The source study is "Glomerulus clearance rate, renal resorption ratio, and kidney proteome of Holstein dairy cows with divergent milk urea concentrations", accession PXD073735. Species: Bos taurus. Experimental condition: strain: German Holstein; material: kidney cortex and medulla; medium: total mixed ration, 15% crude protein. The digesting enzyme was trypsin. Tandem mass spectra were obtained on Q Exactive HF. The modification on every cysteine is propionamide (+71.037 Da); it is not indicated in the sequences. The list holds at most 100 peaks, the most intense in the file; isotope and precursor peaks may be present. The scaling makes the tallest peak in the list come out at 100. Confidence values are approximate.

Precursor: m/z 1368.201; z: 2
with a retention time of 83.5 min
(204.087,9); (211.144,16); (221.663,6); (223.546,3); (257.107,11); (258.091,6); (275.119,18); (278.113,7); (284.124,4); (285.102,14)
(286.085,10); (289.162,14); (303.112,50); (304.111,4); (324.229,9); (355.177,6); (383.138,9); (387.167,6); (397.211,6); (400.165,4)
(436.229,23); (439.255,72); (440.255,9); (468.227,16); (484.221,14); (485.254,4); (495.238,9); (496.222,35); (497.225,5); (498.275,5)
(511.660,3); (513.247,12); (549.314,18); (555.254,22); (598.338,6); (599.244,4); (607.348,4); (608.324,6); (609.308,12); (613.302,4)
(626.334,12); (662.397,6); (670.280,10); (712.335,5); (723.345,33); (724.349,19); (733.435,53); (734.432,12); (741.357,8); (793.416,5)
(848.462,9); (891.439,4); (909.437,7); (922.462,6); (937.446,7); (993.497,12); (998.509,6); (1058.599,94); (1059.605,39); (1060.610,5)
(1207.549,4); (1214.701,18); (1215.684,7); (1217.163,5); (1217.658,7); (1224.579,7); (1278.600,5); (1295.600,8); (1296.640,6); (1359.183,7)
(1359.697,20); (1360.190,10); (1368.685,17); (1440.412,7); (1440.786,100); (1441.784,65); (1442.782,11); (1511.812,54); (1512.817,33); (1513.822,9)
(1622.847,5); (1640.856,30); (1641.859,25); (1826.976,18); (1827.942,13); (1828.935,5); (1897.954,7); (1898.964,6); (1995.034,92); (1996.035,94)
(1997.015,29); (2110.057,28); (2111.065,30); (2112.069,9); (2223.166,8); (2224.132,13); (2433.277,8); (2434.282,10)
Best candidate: QCPIIDPAWEAPEGVPIDAIIFGGR [near certain]
Mods: only the fixed ones | Share of listed intensity explained: 85% | Bond coverage: 18 of 24 | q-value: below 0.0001 | Protein match: Phosphoenolpyruvate carboxykinase [GTP], mitochondrial (PCK2, F1MDS3) | Neutral mass: 2734.387 Da | Order not shown by the fragments: Q1-C2, P12-E13, G14-V15, P16-I17, G23-R25
What each peak is:
211.144	internal-PI
275.119	a2
284.124	internal-DPA
285.102	b2-H2O
286.085	b2-NH3
289.162	y3
303.112	b2
324.229	internal-PII
355.177	internal-PAW
383.138	b3-NH3
387.167	internal-AWE
397.211	internal-IDPA
400.165	b3
436.229	y4
439.255	internal-PIID
440.255	internal-PIID isotope
484.221	internal-PAWE
485.254	a4
495.238	b4-H2O
496.222	b4-NH3
497.225	b4-NH3 isotope
498.275	internal-CPII
513.247	b4
549.314	y5
555.254	internal-PAWEA
598.338	a5
607.348	internal-PIIDPA
608.324	b5-H2O
609.308	b5-NH3
626.334	b5
662.397	y6
723.345	b6-H2O
724.349	b6-H2O isotope
733.435	y7
734.432	y7 isotope
741.357	b6
848.462	y8
891.439	b8-H2O
909.437	b8
1058.599	y10
1059.605	y10 isotope
1060.610	y10 2nd isotope
1207.549	b10-NH3
1214.701	y12
1224.579	b10
1295.600	b11
1359.183	p-H2O 2+
1359.697	p-NH3 2+
1360.190	p-NH3 2+ isotope
1440.786	y14
1441.784	y14 isotope
1442.782	y14 2nd isotope
1511.812	y15
1512.817	y15 isotope
1513.822	y15 2nd isotope
1622.847	y16-H2O
1640.856	y16
1641.859	y16 isotope
1897.954	y18
1898.964	y18 isotope
1995.034	y19
1996.035	y19 isotope
2110.057	y20
2111.065	y20 isotope
2112.069	y20 2nd isotope
2223.166	y21
2433.277	y23
2434.282	y23 isotope